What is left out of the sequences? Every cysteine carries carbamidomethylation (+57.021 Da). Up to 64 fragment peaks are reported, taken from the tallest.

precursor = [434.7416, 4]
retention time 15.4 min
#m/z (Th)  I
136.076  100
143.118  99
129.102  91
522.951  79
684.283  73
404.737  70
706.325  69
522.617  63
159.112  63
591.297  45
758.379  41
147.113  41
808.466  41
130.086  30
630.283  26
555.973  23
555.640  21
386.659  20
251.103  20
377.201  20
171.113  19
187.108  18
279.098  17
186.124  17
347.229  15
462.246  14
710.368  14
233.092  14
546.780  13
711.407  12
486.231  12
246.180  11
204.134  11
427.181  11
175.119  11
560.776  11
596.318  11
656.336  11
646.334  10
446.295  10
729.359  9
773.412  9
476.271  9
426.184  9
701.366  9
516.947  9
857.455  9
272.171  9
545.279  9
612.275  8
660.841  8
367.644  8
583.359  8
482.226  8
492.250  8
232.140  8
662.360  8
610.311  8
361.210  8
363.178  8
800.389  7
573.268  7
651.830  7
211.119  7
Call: AVAREESGKPGAHVTVK
Posterior probability: 0.99
Chemical formula: C74H126N24O24
Theoretical neutral mass: 1734.9377 Da
Error: -0.2 ppm
Explained intensity: 45%
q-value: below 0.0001
Species: Mus musculus
Explained peaks:
m/z 129.102: y1-H2O
m/z 130.086: y1-NH3
m/z 143.118: a2
m/z 147.113: y1
m/z 171.113: b2
m/z 246.180: y2
m/z 347.229: y3
m/z 363.178: b7-H2O 2+
m/z 404.737: y8 2+
m/z 446.295: y4
m/z 462.246: int PGAHV
m/z 486.231: int AREE
m/z 522.617: y15 3+
m/z 522.951: y15 3+ M+1
m/z 555.640: y16 3+
m/z 555.973: y16 3+ M+1
m/z 583.359: y5
m/z 656.336: b6
m/z 800.389: b8
m/z 808.466: y8
Looks chimeric with: YDDVTEK, charge 2, m/z 435.20; its peaks: b2 279.098, y3 377.201, y4 476.271, y5 591.297, y6 706.325

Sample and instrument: The biological source of the sample is Mus musculus. Retinal proteomes of inherited retinal degeneration mouse models were compared with age- and sex-matched wild-type mice to find shared disease pathways and possible drug targets in retinitis pigmentosa. This set holds the rd10 cohort reared in darkness to postnatal day 28, then moved to cyclic light and sampled at postnatal day 38, with 6 rd10 and 6 wild-type retinas analysed by data-dependent acquisition. Frozen retinas ground in liquid nitrogen, lysed in SDC buffer, reduced with TCEP, alkylated with chloroacetamide, digested with Lys-C and trypsin, desalted on C18; label-free DDA LC-MS/MS on Q Exactive, MaxQuant/MaxLFQ quantification. Sample details: material: retina; genotype: Pde6b rd10 homozygous; health: retinitis pigmentosa model; time: postnatal day 38; setting: dark rearing to postnatal day 28, then cyclic light rearing for 9 days; sex: female. Protein digestion was performed with trypsin. Tandem mass spectra were obtained on Q Exactive by means of HCD fragmentation.